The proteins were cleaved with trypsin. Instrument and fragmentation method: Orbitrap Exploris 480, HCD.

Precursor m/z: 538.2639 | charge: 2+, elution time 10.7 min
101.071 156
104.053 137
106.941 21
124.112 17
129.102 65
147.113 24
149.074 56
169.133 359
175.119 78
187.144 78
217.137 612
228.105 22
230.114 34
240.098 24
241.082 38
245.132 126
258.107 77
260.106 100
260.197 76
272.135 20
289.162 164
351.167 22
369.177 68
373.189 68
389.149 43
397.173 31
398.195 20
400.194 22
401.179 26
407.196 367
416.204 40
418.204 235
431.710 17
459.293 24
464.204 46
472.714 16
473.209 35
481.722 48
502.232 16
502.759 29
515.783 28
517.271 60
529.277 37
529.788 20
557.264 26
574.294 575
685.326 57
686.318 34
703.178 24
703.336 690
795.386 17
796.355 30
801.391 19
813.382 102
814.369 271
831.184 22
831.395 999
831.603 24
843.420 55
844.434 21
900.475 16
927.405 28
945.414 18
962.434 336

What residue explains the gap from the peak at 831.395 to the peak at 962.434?
The spacing of 131.039 matches methionine (M), whose residue mass is 131.040.

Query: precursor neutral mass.
In daltons, 1074.513, from (m/z − 1.00728) × 2.

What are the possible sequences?
1. IMQEGVENR (confidence 0.99)

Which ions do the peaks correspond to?
831.395 y7, 703.336 y6, 217.137 a2, 574.294 y5, 407.196 y7-H2O++, 962.434 y8, 814.369 y7-NH3, 418.204 y3, 289.162 y2, 101.071 imm. Q, 104.053 imm. M, 245.132 b2, 813.382 y7-H2O, 260.106 MQ internal, 175.119 y1, 258.107 QE internal, 373.189 b3, 517.271 y4, 685.326 y6-H2O, 481.722 y8++, 389.149 MQE internal, 416.204 y7++, 473.209 y8-NH3++, 230.114 QE-CO internal, 401.179 y3-NH3, 557.264 y5-NH3, 240.098 QE-H2O internal, 400.194 y3-H2O, 272.135 y2-NH3, 945.414 y8-NH3, 472.714 y8-H2O++, 502.232 b4

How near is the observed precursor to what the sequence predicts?
The mass error is +0.4 ppm, as the calculated m/z is 538.2637.

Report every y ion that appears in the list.
y1, y2, y3, y4, y5, y6, y7 and y8.

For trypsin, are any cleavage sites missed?
No missed cleavages.

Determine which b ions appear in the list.
b2, b3 and b4.